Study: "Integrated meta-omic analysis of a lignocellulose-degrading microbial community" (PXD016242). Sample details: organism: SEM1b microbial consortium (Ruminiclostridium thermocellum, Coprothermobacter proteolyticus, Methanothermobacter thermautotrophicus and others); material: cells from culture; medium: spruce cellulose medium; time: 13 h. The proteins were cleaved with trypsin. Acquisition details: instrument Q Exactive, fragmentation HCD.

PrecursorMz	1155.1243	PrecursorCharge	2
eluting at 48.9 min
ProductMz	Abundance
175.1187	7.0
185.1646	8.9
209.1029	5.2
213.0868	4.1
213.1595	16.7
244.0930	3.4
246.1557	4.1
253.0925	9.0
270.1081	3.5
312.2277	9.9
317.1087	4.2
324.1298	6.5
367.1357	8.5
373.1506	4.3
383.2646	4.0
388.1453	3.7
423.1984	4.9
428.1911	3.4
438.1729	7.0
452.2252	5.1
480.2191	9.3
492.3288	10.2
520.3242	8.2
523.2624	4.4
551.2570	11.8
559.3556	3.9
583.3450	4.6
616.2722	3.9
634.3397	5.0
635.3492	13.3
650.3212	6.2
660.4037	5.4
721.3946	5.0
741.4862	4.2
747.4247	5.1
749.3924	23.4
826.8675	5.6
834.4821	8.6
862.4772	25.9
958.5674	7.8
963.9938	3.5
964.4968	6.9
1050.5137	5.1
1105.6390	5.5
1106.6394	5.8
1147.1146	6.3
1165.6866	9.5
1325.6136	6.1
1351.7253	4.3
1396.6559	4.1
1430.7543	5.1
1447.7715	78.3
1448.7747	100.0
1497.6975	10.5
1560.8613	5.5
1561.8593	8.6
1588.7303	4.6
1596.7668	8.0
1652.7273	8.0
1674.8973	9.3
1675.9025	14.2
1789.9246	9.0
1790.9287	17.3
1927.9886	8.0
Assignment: VIVAHDNIPNMFGQITSLIAR
Posterior probability: 99%
Mods: none | Backbone bonds with an ion: 13 of 20 | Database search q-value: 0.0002 | Protein's organism: Acetivibrio thermocellus
Ions assigned:
y1: 175.1187
a2: 185.1646
b2: 213.1595
y2: 246.1557
b3: 312.2277
AHD internal: 324.1298
HDN internal: 367.1357
b4: 383.2646
VAHD internal: 423.1984
AHDN internal: 438.1729
HDNI internal: 480.2191
a5: 492.3288
b5: 520.3242
y5: 559.3556
b6: 635.3492
y6: 660.4037
a7: 721.3946
b7: 749.3924
a8: 834.4821
b8: 862.4772
y9: 958.5674
y17++: 963.9938
y17++ M+1: 964.4968
y10: 1105.6390
y10 M+1: 1106.6394
y13-NH3: 1430.7543
y13: 1447.7715
y13 M+1: 1448.7747
y14: 1560.8613
y14 M+1: 1561.8593
y15: 1674.8973
y15 M+1: 1675.9025
y16: 1789.9246
y16 M+1: 1790.9287